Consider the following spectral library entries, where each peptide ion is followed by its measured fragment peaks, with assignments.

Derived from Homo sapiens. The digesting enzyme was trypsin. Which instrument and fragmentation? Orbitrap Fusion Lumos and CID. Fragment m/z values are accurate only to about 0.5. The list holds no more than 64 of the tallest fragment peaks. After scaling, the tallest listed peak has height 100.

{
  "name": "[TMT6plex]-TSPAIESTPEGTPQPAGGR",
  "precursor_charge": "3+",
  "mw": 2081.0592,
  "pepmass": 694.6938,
  "peak_list": [[284.19, 2], [289.20, 3, "y3"], [341.67, 6], [350.27, 5], [385.20, 5], [392.25, 3, "y8++"], [411.73, 2, "y9-H2O++"], [414.78, 11, "b6++"], [449.34, 19], [457.30, 29, "y5"], [458.36, 6, "y5 isotope"], [477.82, 2], [485.88, 5], [490.96, 4], [499.87, 63], [508.85, 6], [524.85, 25, "y11-H2O++"], [533.91, 63, "y11++"], [548.40, 2, "b9-H2O++"], [573.34, 2], [584.45, 4, "y12++"], [585.35, 2], [586.38, 13, "b4"], [610.10, 4], [618.88, 2, "y13-H2O++"], [621.97, 3, "b10++"], [627.79, 5, "y13++"], [641.40, 2], [650.46, 3, "b11++"], [657.40, 2], [659.57, 5], [662.92, 4], [664.29, 2], [670.71, 2], [671.59, 3], [673.32, 7], [674.12, 4], [676.81, 16], [682.74, 100], [685.79, 8], [686.44, 2], [699.45, 9, "b5"], [700.93, 4, "b12++"], [740.46, 3], [783.47, 6, "y8"], [804.51, 18, "b14-H2O++"], [813.51, 13, "b14++"], [822.48, 2, "y9-H2O"], [828.56, 15, "b6"], [840.49, 8, "y9"], [888.51, 5, "b16-H2O++"], [897.53, 12, "b16++ or b7-H2O"], [915.59, 5, "b7"], [916.90, 3], [926.04, 3, "b17++"], [969.45, 2, "y10"], [998.57, 4, "b8-H2O"], [1016.57, 54, "b8"], [1017.52, 8, "b8 isotope"], [1048.55, 19, "y11-H2O"], [1049.48, 4, "y11-H2O isotope"], [1066.56, 49, "y11"], [1067.57, 7, "y11 isotope"], [1400.70, 6, "b12"]]
}
Match confidence: 0.99

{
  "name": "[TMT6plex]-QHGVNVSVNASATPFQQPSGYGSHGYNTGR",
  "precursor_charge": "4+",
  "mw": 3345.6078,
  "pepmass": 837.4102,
  "peak_list": [[383.50, 16, "b5++"], [419.00, 7], [433.04, 24, "b6++"], [467.26, 20, "a2"], [467.91, 14], [476.53, 11, "b7++"], [495.32, 5, "b2"], [517.02, 29], [526.03, 7, "b8++"], [582.84, 16, "b9++"], [583.47, 23], [609.57, 4], [618.64, 82, "y17+++ or b10++"], [619.48, 8], [651.43, 7, "b4"], [652.64, 23], [653.59, 17], [662.18, 21, "b11++"], [677.13, 10, "y13++"], [677.82, 5], [679.98, 4], [688.63, 36], [689.39, 10], [697.32, 5, "b12++"], [698.03, 12], [730.61, 5], [732.77, 4], [739.20, 23], [740.02, 10], [748.21, 44, "b13++"], [749.02, 11], [766.79, 5], [829.16, 13], [864.56, 7, "b6"], [865.56, 4, "b6 isotope"], [927.28, 100, "y17++"], [928.03, 61], [977.82, 48, "y18++"], [978.54, 32], [998.34, 5, "b17++"], [1004.38, 6], [1005.05, 4], [1013.34, 33, "y19++"], [1014.08, 18], [1048.08, 17], [1050.59, 5, "b8"], [1051.70, 5], [1056.86, 51, "y20++"], [1057.57, 43], [1083.28, 4], [1092.33, 17, "y21++"], [1093.05, 15], [1132.24, 4], [1140.77, 20], [1141.60, 4], [1149.40, 41, "y22++"], [1150.09, 41], [1199.01, 7], [1199.65, 9], [1233.82, 6], [1242.46, 9, "y24++"], [1243.14, 12], [1352.66, 4, "y13"], [1353.64, 4, "y13 isotope"]]
}
Match confidence: 0.99

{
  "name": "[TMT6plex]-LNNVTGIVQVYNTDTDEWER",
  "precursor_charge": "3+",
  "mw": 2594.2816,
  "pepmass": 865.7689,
  "peak_list": [[471.44, 26], [490.24, 15, "y3"], [521.13, 40, "b8++"], [525.31, 10], [585.39, 10], [602.45, 9], [619.31, 9, "y4"], [634.67, 100, "b10++"], [670.40, 9, "b4"], [695.31, 7], [712.37, 14], [716.13, 28, "b11++"], [728.76, 7], [729.46, 71], [734.37, 10, "y5"], [769.74, 8], [778.61, 8, "y12++"], [785.56, 11], [793.99, 6], [800.50, 68, "a6"], [801.60, 7], [814.70, 7, "b13-H2O++"], [823.83, 38, "b13++"], [828.49, 18, "b6"], [829.51, 9, "b6 isotope"], [834.12, 9], [836.36, 8], [845.35, 9], [849.40, 9], [854.23, 29], [899.00, 97], [899.63, 22], [932.19, 16], [934.51, 41], [941.59, 34, "b7"], [942.60, 16, "b7 isotope"], [950.42, 16, "y7"], [951.41, 9, "y7 isotope"], [998.02, 17], [1010.58, 18], [1027.70, 10], [1040.65, 16, "b8"], [1041.68, 16], [1051.47, 10, "y8"], [1052.51, 7, "y8 isotope"], [1053.70, 7, "b17++"], [1073.49, 8], [1147.25, 21], [1148.47, 12], [1165.56, 14, "y9"], [1166.51, 18], [1168.80, 13, "b9"], [1169.67, 8, "b9 isotope"], [1173.62, 59], [1211.62, 11], [1267.78, 18, "b10"], [1268.74, 13, "b10 isotope"], [1310.57, 13, "y10-H2O"], [1311.56, 15, "y10-NH3"], [1312.53, 9, "y10-NH3 isotope"], [1328.59, 21, "y10"], [1329.55, 21, "y10 isotope"], [1430.81, 7, "b11"], [1431.84, 7, "b11 isotope"]]
}
Match confidence: 0.99

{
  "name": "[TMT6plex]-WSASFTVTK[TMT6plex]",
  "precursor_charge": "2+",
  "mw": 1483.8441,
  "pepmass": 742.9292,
  "peak_list": [[230.16, 22], [301.22, 20], [372.25, 9], [376.32, 16, "y1"], [400.27, 52], [416.28, 13, "b1"], [477.39, 16, "y2"], [503.32, 11, "b2"], [523.32, 29], [543.30, 10], [559.35, 7, "y3-NH3"], [574.29, 10, "b3"], [576.43, 7, "y3"], [586.32, 6], [618.10, 16], [628.05, 31], [656.37, 59], [659.69, 9], [661.40, 10, "b4"], [671.58, 44], [677.46, 18, "y4"], [704.57, 8], [707.98, 19], [716.39, 9], [718.60, 8], [720.93, 18], [721.76, 9], [725.01, 11], [726.37, 9], [727.54, 23], [728.41, 17], [731.15, 15], [732.00, 10], [734.10, 46, "p-H2O++"], [758.50, 11], [778.32, 7], [778.97, 19], [808.53, 8, "b5"], [824.57, 13, "y5"], [825.42, 10], [829.55, 25], [833.74, 10], [841.54, 8], [842.72, 24], [899.35, 25], [909.48, 8, "b6"], [911.55, 16, "y6"], [955.71, 9], [979.69, 7], [982.56, 13, "y7"], [990.58, 7, "b7-H2O"], [1000.57, 7], [1008.52, 8, "b7"], [1045.64, 8], [1069.59, 29, "y8"], [1085.55, 100], [1092.52, 6, "b8-NH3"], [1109.63, 13, "b8"], [1255.74, 17], [1326.73, 22], [1327.77, 19], [1328.72, 8], [1329.83, 14], [1330.74, 19]]
}
Match confidence: 0.99

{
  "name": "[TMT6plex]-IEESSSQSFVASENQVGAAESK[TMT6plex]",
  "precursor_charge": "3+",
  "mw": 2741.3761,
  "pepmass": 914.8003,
  "peak_list": [[376.30, 9, "y1"], [463.34, 14, "y2"], [464.36, 3, "y2 isotope"], [530.25, 3], [567.14, 3], [592.41, 18, "y3"], [593.29, 5, "y3 isotope"], [603.94, 9], [653.43, 4], [662.51, 6], [663.39, 21, "y4"], [664.41, 7, "y4 isotope"], [675.16, 5, "y11++"], [689.43, 3], [698.29, 9, "b11++"], [710.82, 3], [734.50, 10, "y5"], [735.50, 4, "y5 isotope"], [757.41, 3, "b5-H2O"], [760.19, 4, "y13++"], [785.39, 3], [791.55, 51, "y6"], [792.48, 18, "y6 isotope"], [793.46, 3], [797.04, 4, "b13-H2O++"], [838.44, 3], [841.97, 3], [856.15, 3], [862.52, 3, "b6"], [876.58, 4], [882.72, 8], [890.62, 13, "y7"], [891.63, 6, "y7 isotope"], [893.59, 4], [898.32, 4], [903.62, 6], [927.32, 15, "b15++"], [959.36, 4], [968.25, 11], [976.95, 100, "b16++"], [978.13, 3], [990.46, 5, "b7"], [991.65, 3, "b7 isotope"], [996.51, 3], [1005.49, 9], [1032.38, 7], [1040.86, 23, "b18++"], [1041.61, 3], [1076.42, 20, "b19++"], [1077.50, 3], [1078.59, 3], [1115.75, 3, "y9-NH3"], [1132.03, 4], [1132.72, 9, "y9"], [1140.96, 12, "b20++"], [1175.53, 7], [1184.62, 14], [1224.68, 8, "b9"], [1225.70, 6, "b9 isotope"], [1323.76, 11, "b10"], [1324.73, 13], [1394.77, 12, "b11"], [1395.79, 12, "b11 isotope"], [1611.87, 4]]
}
Match confidence: 0.99